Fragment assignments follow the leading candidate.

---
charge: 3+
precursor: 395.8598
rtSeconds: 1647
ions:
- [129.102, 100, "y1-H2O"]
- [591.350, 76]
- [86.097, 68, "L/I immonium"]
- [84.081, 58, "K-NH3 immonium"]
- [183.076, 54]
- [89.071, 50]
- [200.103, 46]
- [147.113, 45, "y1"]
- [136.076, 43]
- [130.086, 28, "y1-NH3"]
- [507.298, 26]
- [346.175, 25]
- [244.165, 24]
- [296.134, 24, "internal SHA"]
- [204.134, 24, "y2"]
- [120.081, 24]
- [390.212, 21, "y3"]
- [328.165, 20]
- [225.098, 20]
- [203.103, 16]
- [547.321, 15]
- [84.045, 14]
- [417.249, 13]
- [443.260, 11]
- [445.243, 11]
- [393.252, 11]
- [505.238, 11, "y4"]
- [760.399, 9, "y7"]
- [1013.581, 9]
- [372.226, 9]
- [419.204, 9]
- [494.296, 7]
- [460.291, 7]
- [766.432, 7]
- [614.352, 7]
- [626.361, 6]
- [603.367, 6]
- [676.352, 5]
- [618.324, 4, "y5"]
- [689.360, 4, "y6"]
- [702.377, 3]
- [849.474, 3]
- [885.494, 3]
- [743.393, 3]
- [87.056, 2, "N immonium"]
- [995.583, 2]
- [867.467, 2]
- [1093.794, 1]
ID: SNSHAAIDWGK
How sure: 0.99
Modifications: none
Molecular formula: C51H76N16O17
Calculated monoisotopic mass: 1184.5574 Da
Backbone bonds with an ion: 7 of 10
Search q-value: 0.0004
Precursor neutral mass: 1184.558 Da

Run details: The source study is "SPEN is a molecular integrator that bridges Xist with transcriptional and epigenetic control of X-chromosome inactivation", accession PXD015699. The sample under study is from Mus musculus. Cleavage enzyme: trypsin. Acquisition: HCD on Q Exactive HF-X.